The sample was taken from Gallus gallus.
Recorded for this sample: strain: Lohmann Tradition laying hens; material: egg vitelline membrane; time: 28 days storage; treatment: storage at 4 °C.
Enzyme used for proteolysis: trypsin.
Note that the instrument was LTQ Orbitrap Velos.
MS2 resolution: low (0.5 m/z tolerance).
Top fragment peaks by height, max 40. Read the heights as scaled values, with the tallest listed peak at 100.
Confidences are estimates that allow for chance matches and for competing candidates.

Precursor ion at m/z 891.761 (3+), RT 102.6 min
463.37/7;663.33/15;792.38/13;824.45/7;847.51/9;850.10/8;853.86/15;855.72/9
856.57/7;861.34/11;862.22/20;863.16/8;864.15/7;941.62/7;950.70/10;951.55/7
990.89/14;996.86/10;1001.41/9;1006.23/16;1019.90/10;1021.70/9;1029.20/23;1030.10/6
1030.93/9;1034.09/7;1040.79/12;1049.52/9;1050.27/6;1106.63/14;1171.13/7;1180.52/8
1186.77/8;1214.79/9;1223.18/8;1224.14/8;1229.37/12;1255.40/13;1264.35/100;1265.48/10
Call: GFQIM(ox)PHVQYIYTEASESLC(cam)GVK - 0.90
Elemental formula: C119H181N29O37S2; Protein's organism: Gallus gallus; Neutral mass: 2672.261 Da
Labelled peaks:
  463.37 y4
  663.33 y6
  792.38 y7
  853.86 b14-NH3²⁺ or b14-H2O²⁺
  861.34 y8-H2O
  862.22 b14²⁺ or y8-NH3
  941.62 b16²⁺
  950.70 y9
  951.55 y9 iso1
  996.86 b17-H2O²⁺
  1006.23 b17²⁺
  1049.52 b18²⁺
  1171.13 y20²⁺
  1180.52 y11
  1214.79 b21²⁺
  1264.35 b22²⁺